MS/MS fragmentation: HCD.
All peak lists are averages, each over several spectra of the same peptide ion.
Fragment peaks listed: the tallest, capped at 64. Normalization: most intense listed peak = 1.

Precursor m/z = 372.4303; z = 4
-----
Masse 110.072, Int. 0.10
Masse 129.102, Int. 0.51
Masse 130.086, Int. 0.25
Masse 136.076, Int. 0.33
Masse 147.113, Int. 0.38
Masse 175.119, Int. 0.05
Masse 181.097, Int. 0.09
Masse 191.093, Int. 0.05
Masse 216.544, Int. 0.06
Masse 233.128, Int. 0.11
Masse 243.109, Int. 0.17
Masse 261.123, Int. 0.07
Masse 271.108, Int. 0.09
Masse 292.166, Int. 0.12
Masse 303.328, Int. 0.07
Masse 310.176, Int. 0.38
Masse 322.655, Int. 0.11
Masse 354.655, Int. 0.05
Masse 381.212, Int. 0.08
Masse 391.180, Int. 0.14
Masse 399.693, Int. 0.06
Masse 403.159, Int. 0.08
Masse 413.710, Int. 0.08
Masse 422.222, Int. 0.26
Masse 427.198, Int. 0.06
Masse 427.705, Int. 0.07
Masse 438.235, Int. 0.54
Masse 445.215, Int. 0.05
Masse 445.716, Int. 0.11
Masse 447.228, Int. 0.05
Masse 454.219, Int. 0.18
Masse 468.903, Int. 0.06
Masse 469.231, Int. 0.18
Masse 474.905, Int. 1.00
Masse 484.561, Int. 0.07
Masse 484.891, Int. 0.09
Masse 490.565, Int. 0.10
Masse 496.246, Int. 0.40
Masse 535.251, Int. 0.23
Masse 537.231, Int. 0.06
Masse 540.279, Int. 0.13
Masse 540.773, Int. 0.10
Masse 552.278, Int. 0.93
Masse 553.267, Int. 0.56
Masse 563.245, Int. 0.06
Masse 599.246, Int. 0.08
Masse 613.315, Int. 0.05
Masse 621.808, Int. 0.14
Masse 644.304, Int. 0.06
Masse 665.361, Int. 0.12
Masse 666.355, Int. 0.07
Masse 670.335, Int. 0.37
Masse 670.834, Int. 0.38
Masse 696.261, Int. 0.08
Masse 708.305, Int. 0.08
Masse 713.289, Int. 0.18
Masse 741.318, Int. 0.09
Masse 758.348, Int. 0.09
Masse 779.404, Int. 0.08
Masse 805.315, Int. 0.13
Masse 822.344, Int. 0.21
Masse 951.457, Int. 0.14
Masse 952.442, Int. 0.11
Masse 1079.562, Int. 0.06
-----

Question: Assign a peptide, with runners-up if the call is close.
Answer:
#1 M[+15.9949]PYKGDNINGAYK, 99%

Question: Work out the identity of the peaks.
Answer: y1 (147.11); y2 (310.18); y3 (381.21); y4 (438.24); y5 (552.28); y6 (665.36); y7 (779.40); y9 (951.46); y10^2 (540.28); y11^2 (621.81); y12^2 (670.34); y12^3 (447.23); b6 (708.31); b6^2 (354.66); b7 (822.34); y1-18 (129.10); y1-17 (130.09); y2-18 (292.17); y5-17 (535.25); b2-64 (181.10); b6-64 (644.30); b7-64 (758.35); b7-17 (805.32); b7-17^2 (403.16); prec^3 (496.25); internal-PY-28 (233.13); internal-NGA (243.11); internal-PY (261.12); imm Y (136.08); y10^2 isotope (540.77); y6 isotope (666.36); y12^2 isotope (670.83)

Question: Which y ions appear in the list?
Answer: y1, y2, y3, y4, y5, y6, y7, y9, y10, y11 and y12.

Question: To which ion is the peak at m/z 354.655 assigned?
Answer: What appears at m/z 354.655 is b6^2, namely the first 6 residues (MPYKGD), charge 2+.